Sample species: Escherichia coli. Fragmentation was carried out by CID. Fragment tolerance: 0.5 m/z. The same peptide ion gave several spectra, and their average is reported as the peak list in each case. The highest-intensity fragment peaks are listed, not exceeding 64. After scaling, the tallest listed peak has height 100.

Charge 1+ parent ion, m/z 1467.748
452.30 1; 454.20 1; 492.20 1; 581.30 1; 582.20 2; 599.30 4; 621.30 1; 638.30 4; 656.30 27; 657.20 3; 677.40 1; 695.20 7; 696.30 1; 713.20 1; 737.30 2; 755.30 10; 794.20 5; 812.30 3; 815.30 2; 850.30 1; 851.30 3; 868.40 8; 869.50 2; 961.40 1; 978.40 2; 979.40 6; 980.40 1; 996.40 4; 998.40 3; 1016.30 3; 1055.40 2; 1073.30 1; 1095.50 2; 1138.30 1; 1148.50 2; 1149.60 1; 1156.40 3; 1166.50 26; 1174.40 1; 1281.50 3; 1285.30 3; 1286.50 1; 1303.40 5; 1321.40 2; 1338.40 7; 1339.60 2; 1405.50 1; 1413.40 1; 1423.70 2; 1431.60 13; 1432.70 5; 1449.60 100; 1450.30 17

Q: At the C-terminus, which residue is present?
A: Lysine, written K.

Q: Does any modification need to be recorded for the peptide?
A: None to report.

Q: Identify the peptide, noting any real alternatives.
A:
  EGDAVQLVGFGTFK | 0.99

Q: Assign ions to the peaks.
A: y6 (656.30); y6 13C (657.20); b7-H2O (695.20); b7-H2O 13C (696.30); y7 (755.30); b8-H2O (794.20); b8 (812.30); b9-H2O (851.30); y8 (868.40); y8 13C (869.50); y9 (996.40); b10-H2O (998.40); y10 (1095.50); b12-H2O (1156.40); y11 (1166.50); parent-H2O (1449.60)

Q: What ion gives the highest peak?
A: The peak at m/z 1449.60 is assigned to parent-H2O, which represents the whole peptide after loss of water.

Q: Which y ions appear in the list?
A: y6, y7, y8, y9, y10 and y11.

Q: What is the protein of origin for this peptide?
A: DNA-binding protein HU-alpha (hupA, P0ACF0), residues 38 to 51.